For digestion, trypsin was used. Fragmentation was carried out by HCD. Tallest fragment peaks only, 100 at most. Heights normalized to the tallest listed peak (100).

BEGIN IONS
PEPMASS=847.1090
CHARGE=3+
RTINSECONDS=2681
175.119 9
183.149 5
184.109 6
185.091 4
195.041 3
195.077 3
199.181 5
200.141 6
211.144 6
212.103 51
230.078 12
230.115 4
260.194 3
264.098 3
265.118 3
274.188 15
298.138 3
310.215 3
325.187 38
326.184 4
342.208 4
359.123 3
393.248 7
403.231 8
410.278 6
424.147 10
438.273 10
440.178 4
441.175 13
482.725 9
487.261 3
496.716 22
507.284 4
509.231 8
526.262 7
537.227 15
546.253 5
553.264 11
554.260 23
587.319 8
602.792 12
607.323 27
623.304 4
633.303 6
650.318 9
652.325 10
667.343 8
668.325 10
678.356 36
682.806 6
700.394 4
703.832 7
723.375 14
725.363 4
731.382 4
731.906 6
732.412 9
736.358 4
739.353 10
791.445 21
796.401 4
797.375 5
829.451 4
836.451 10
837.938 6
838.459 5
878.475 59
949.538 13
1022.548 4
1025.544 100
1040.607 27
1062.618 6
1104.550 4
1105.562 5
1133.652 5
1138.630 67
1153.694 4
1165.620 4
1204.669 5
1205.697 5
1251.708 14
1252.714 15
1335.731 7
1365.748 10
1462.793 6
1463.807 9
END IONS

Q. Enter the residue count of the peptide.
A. 24 residues long.

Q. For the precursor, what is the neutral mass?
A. 2538.305 Da [(m/z − 1.00728) × 3].

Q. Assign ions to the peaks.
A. [(183.149, "a2"), (211.144, "b2"), (260.194, "y2"), (496.716, "b9^2"), (553.264, "b10^2"), (602.792, "b11^2"), (652.325, "y6"), (668.325, "b12^2"), (703.832, "b13^2"), (723.375, "y7"), (739.353, "b14^2"), (836.451, "y8"), (949.538, "y9"), (1062.618, "y10"), (1133.652, "y11"), (1335.731, "y13")]

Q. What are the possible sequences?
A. LPDC[Carbamidomethyl]ANSPHLVMAAIILAGYDGIK - 99%
Looks chimeric with: DNPNLLFSIAGFEVR, charge 2, m/z 846.44; its peaks: y1 175.119, b2 230.078, y2 274.188, y3 403.231, b4 441.175, b5 554.260, y5 607.323, b6 667.343, y6 678.356, y7 791.445, y8 878.475, y9 1025.544, y10 1138.630, y11 1251.708, y12 1365.748